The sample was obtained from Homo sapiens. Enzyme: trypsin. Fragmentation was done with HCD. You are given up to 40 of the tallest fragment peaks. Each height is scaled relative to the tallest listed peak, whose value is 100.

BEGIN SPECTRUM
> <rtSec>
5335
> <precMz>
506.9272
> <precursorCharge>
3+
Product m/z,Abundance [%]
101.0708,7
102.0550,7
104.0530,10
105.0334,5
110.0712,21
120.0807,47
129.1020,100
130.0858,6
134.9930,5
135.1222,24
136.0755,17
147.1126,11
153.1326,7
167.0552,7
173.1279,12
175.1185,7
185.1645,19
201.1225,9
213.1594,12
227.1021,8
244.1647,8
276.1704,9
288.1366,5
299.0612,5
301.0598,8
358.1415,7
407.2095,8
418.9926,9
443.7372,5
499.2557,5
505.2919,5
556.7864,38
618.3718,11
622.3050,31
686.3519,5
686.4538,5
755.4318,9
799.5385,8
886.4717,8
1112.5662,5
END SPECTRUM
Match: FKMPEMHFRAPK
Match confidence: 99%
Modified residues: none
Molecular formula: C70H107N19O15S2
Theoretical neutral mass: 1517.7635 Da
Precursor mass error: -2.5 ppm
Intensity explained: 67%
Cleavages seen: 8 of 11
Source protein: Neuroblast differentiation-associated protein AHNAK (AHNAK, Q09666)
Protein positions: 1055-1066
Peak identities:
ion	m/z
y1-H2O+	129.1020
imm(F)	120.0807
y9++	556.7864
y10++	622.3050
imm(H)	110.0712
y5+	618.3718
y1+	147.1126
imm(M)	104.0530
y6+	755.4318
b2+	276.1704
y2+	244.1647
b3+	407.2095
y7+	886.4717
int. PE	227.1021
imm(E)	102.0550
int. MPE	358.1415
y1-NH3+	130.0858
y11++	686.3519
y7++	443.7372
y9+	1112.5662
y8-H2O++	499.2557